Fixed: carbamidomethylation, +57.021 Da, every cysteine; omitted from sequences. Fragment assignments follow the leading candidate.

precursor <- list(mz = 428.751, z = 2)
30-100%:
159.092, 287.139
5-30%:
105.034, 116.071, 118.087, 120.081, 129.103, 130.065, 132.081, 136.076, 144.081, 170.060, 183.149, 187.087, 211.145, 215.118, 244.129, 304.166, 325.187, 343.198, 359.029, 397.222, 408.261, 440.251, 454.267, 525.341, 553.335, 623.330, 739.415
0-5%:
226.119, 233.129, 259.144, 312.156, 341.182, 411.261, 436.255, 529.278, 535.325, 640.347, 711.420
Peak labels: 118.087 = y1, 159.092 = imm(W), 183.149 = int. PI-CO, 211.145 = int. PI, 226.119 = b2-H2O, 244.129 = b2, 304.166 = y2, 312.156 = int. DVP, 325.187 = b3-H2O, 343.198 = b3, 397.222 = int. PIW, 440.251 = b4, 525.341 = a5, 535.325 = b5-H2O, 553.335 = b5, 711.420 = a6, 739.415 = b6
Candidates, best first: {"KDVPIWV": 0.99}
PTMs: none; Formula: C42H65N9O10; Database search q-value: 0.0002; Neutral mass: 855.487 Da

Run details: Derived from Macrostomum lignano. Conditions of this sample: strain: DV1; material: tail tissue; extract: deglycosylated. The proteins had been digested by Lys-N. Spectra were recorded on Q Exactive using HCD fragmentation.